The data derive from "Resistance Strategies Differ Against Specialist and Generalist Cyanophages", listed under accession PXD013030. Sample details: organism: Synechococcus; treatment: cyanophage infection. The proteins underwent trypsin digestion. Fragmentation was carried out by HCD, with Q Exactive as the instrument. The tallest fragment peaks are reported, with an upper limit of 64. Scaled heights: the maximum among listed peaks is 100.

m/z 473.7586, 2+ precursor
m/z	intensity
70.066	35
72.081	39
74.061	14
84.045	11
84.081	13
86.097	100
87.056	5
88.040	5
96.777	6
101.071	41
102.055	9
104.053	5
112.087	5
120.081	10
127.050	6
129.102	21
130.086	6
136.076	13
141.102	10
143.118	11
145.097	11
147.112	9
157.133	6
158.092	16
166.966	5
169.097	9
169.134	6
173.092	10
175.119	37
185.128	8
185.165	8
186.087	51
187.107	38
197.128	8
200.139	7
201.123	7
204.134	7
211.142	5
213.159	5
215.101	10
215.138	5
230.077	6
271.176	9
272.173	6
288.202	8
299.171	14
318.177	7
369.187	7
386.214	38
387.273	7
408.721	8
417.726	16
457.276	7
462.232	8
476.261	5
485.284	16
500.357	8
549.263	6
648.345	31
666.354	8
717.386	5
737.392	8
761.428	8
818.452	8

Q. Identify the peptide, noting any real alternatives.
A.
#1 [+57.0215]-AGLYVPGGR (85%)
#2 none of these (15%)

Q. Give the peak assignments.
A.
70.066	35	Imm-P
72.081	39	Imm-V
74.061	14	?
84.045	11	?
84.081	13	?
86.097	100	Imm-L/I
87.056	5	?
88.040	5	?
96.777	6	?
101.071	41	a1
102.055	9	?
104.053	5	?
112.087	5	Imm-R-NH3
120.081	10	?
127.050	6	?
129.102	21	?
130.086	6	?
136.076	13	Imm-Y
141.102	10	?
143.118	11	?
145.097	11	?
147.112	9	?
157.133	6	?
158.092	16	a2
166.966	5	?
169.097	9	?
169.134	6	internal-VP-CO
173.092	10	?
175.119	37	y1
185.128	8	?
185.165	8	?
186.087	51	b2
187.107	38	?
197.128	8	internal-VP
200.139	7	?
201.123	7	?
204.134	7	?
211.142	5	?
213.159	5	?
215.101	10	?
215.138	5	?
230.077	6	?
271.176	9	a3
272.173	6	?
288.202	8	?
299.171	14	b3
318.177	7	?
369.187	7	y4-NH3
386.214	38	y4
387.273	7	?
408.721	8	?
417.726	16	?
457.276	7	?
462.232	8	b4
476.261	5	?
485.284	16	y5
500.357	8	?
549.263	6	?
648.345	31	y6
666.354	8	?
717.386	5	?
737.392	8	?
761.428	8	y7
818.452	8	y8

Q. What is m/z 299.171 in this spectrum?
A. The signal at m/z 299.171 is annotated b3: the first 3 residues (AGL), charge 1+.

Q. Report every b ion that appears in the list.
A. b2, b3 and b4.

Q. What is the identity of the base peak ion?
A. The peak at m/z 86.097 comes from Imm-L/I, that is, the immonium ion of leucine or isoleucine.

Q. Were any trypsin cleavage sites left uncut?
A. Missed cleavages: none.